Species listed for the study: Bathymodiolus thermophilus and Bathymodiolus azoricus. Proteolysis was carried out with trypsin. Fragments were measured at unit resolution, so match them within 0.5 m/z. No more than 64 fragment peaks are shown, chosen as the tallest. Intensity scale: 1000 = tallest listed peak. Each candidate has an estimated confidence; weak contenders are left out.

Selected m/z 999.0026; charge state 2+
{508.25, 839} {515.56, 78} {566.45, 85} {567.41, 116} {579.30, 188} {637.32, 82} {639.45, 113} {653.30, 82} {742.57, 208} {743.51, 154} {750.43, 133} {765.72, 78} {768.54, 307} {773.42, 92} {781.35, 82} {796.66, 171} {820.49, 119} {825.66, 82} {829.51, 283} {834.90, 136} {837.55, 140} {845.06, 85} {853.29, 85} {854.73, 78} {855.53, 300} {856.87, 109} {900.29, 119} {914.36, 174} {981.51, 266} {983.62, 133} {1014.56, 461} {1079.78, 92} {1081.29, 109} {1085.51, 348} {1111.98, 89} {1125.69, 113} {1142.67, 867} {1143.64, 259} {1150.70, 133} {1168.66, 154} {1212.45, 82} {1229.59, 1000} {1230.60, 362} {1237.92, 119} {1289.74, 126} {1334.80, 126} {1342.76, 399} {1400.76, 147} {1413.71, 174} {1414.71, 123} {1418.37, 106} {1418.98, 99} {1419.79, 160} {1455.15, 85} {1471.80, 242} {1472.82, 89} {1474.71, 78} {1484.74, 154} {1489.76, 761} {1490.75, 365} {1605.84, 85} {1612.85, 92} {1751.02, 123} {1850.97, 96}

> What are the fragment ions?
1229.59: y12
1142.67: y11
508.25: y4
1489.76: b16
1014.56: y9
1342.76: y13
1490.75: b16 M+1
1230.60: y12 M+1
1085.51: y10
768.54: b8
855.53: b9
829.51: y7
1143.64: y11 M+1
1471.80: b16-H2O
742.57: y6
579.30: y5
1413.71: y14
1168.66: b13
1484.74: y15
1400.76: b15-H2O
837.55: b9-H2O
750.43: b8-H2O
983.62: b11
1150.70: b13-H2O
1414.71: y14 M+1
567.41: b6-NH3
1850.97: b19
1612.85: y16
1472.82: b16-H2O M+1
566.45: b6-H2O
637.32: b7-H2O

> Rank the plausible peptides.
EALAQAALSGANASYAPYTK - firm

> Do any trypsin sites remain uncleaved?
Count: 0.

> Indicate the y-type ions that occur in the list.
y4, y5, y6, y7, y9, y10, y11, y12, y13, y14, y15 and y16.

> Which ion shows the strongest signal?
m/z 1229.59 represents y12, namely the last 12 residues (SGANASYAPYTK), charge 1+.

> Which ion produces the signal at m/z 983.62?
m/z 983.62 is labelled b11, which refers to the first 11 residues (EALAQAALSGA), charge 1+.